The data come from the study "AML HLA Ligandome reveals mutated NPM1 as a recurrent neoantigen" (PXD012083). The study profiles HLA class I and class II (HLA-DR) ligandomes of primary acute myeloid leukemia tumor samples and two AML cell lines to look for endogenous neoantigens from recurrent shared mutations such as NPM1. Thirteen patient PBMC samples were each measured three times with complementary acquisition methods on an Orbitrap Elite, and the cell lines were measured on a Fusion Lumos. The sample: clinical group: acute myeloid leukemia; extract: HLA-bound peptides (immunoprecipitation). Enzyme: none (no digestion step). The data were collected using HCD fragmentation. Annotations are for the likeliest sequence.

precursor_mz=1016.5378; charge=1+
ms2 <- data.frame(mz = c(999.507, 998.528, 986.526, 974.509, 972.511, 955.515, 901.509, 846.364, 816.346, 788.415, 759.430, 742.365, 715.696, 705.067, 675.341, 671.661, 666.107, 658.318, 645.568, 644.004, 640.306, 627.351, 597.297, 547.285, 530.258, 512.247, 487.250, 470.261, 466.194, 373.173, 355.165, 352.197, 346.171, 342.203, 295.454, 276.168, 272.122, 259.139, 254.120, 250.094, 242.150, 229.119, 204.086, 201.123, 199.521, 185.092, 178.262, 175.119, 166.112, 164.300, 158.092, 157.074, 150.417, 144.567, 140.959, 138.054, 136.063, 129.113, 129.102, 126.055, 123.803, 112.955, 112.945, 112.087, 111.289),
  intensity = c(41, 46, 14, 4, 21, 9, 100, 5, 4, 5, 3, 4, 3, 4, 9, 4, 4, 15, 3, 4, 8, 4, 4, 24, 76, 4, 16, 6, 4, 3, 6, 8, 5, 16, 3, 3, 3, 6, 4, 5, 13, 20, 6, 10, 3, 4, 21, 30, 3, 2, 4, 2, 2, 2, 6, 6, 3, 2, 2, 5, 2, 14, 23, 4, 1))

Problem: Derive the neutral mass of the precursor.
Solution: Neutral mass: 1015.531 Da; formula: (m/z − 1.00728) × 1.

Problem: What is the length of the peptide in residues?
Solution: Its length is 9 residues.

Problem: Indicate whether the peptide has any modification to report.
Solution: Negative.

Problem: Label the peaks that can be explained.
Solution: 175.119 -> y1; 276.168 -> y2; 547.285 -> y5; 675.341 -> y6; 901.509 -> y8; 229.119 -> b2; 342.203 -> b3; 470.261 -> b4; 530.258 -> y5-NH3; 658.318 -> y6-NH3; 201.123 -> a2; 998.528 -> precursor-H2O; 999.507 -> precursor-NH3; 185.092 -> int(PS); 242.150 -> int(IQ); 272.122 -> int(PSS); 373.173 -> int(PSST); 112.087 -> immonium R-NH3; 129.113 -> immonium R

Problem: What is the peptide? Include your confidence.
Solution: {"DIIQPSSTR": "99%"}

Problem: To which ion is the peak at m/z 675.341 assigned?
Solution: m/z 675.341: y6, the last 6 residues (QPSSTR), charge 1+.

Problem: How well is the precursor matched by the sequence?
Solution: From the calculated m/z, 1016.5371, an error of +0.7 ppm follows.

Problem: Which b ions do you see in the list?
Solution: b2, b3 and b4.